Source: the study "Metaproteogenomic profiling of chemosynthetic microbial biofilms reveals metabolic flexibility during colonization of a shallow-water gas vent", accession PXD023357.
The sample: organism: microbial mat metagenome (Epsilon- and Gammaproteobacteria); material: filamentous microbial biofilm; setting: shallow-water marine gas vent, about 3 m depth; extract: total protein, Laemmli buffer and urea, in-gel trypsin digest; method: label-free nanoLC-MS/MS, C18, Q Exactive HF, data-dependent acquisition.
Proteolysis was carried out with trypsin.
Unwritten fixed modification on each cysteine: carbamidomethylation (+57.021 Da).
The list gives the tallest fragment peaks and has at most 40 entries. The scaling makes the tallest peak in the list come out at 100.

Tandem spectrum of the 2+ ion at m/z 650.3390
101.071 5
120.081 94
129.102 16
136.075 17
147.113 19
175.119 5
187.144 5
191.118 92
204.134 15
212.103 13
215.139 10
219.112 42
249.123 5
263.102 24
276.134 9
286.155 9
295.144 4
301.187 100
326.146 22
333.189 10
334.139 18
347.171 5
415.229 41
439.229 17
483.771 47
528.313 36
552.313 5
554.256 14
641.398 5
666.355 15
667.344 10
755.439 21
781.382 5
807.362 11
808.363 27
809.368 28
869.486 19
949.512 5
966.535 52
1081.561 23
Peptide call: AFDPNNILNPGK (secure, 99%)
Mods: none; Calculated monoisotopic mass: 1298.6619 Da; Precursor error: +1.2 ppm; Bond coverage: 10 of 11
Assigned peaks: 301.19 (y3) | 120.08 (immonium F) | 191.12 (a2) | 966.54 (y9) | 483.77 (y9++) | 219.11 (b2) | 415.23 (y4) | 528.31 (y5) | 263.10 (internal FD) | 1081.56 (y10) | 326.15 (internal PNN) | 755.44 (y7) | 869.49 (y8) | 147.11 (y1) | 334.14 (b3) | 439.23 (internal PNNI) | 129.10 (y1-H2O) | 204.13 (y2) | 666.36 (internal PNNILN) | 212.10 (internal PN) | 949.51 (y9-NH3) | 552.31 (internal PNNIL) | 641.40 (y6)